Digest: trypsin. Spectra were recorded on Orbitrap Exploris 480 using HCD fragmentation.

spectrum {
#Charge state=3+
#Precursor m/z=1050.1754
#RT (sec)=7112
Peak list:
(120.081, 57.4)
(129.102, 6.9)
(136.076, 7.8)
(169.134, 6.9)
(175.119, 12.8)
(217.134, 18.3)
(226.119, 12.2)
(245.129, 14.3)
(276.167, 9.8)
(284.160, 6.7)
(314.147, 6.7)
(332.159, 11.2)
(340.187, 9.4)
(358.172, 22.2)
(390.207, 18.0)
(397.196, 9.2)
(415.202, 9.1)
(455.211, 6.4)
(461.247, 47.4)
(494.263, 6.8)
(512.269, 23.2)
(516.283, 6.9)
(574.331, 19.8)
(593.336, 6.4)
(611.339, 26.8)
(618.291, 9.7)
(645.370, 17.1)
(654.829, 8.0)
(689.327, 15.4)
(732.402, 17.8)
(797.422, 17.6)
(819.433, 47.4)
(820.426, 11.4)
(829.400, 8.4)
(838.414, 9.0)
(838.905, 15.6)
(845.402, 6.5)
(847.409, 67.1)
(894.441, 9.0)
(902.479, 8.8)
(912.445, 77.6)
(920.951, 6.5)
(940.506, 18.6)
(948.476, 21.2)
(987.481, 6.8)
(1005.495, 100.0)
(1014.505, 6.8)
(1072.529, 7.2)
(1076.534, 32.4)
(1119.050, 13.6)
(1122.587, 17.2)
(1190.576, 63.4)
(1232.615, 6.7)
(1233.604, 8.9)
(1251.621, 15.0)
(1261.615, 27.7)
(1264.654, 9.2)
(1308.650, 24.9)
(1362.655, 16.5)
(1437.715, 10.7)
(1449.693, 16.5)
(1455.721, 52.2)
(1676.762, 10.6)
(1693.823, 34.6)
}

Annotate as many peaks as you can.
175.119 (y1 +R), 276.167 (y2 +T), 390.207 (y3 +N), 461.247 (y4 +A), 574.331 (y5 +I), 645.370 (y6 +A), 732.402 (y7 +S), 819.433 (y8 +S), 948.476 (y9 +E), 1005.495 (y10 +G), 1076.534 (y11 +A), 1190.576 (y12 +N), 1261.615 (y13 +A), 1362.655 (y14 +T), 1449.693 (y15 +S), 1693.823 (y17 +PF), 847.409 (y17(2+)), 920.951 (y18(2+) +F), 1119.050 (y22(2+)), 284.160 (b3 +PVS), 512.269 (b5 +LD), 611.339 (b6 +V), 797.422 (b7 +W), 912.445 (b8 +D), 1122.587 (b10 +PL), 1251.621 (b11 +E), 1308.650 (b12 +G), 1455.721 (b13 +F), 987.481 (y10-H2O), 838.414 (y17-H2O(2+)), 838.905 (y17-NH3(2+)), 494.263 (b5-H2O), 593.336 (b6-H2O), 894.441 (b8-H2O), 1233.604 (b11-H2O), 1437.715 (b13-H2O), 169.134 (a2), 217.134 (int FP-CO), 245.129 (int FP), 314.147 (int ANAG), 332.159 (int PFS), 340.187 (int PLE), 358.172 (int TANA), 455.211 (int DPLE), 618.291 (int PFSTAN), 120.081 (immonium F)

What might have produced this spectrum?
1. PVSLDVWDPLEGFPFSTANAGESSAIANTR	very high

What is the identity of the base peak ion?
The signal at m/z 1005.495 corresponds to y10, namely the last 10 residues (GESSAIANTR), charge 1+.

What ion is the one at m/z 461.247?
m/z 461.247 is labelled y4, which refers to the last 4 residues (ANTR), charge 1+.